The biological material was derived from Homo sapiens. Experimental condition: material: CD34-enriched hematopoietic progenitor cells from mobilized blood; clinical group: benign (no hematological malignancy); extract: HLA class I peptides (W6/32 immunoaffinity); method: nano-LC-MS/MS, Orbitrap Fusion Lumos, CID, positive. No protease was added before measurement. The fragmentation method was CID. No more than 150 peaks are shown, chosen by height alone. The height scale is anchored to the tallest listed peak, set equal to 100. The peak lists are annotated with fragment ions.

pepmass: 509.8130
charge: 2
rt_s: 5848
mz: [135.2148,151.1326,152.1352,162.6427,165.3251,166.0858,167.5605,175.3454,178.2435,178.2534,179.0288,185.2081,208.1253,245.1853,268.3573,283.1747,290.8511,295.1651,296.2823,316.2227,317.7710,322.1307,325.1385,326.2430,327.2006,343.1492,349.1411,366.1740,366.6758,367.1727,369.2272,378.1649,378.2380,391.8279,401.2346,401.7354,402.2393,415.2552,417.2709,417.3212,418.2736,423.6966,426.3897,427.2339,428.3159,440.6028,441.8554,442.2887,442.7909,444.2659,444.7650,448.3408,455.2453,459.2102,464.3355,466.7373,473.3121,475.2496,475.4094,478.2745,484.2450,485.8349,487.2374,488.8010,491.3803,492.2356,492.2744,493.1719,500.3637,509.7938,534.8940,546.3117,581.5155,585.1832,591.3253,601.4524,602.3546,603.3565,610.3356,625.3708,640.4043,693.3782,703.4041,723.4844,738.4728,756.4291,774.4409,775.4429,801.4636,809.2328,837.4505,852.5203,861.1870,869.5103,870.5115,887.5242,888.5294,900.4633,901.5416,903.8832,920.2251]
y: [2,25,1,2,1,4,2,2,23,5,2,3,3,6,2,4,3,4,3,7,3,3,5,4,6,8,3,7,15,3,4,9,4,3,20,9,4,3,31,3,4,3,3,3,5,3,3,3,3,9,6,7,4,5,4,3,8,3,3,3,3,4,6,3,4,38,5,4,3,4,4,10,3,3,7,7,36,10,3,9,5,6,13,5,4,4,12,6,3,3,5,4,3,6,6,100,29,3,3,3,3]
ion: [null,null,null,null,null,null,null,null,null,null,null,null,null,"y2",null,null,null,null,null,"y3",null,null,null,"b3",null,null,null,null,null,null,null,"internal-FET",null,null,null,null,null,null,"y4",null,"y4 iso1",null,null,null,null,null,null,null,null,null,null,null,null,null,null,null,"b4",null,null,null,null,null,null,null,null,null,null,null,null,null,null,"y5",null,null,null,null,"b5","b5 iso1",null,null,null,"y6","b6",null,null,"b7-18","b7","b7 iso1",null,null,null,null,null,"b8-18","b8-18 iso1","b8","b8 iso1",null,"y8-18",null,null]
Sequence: VLLFETALL (99%)
Elemental formula: C50H83N9O13; Theoretical neutral mass: 1017.6110 Da; Bonds covered: 6 of 8; Observed mass: 1017.611 Da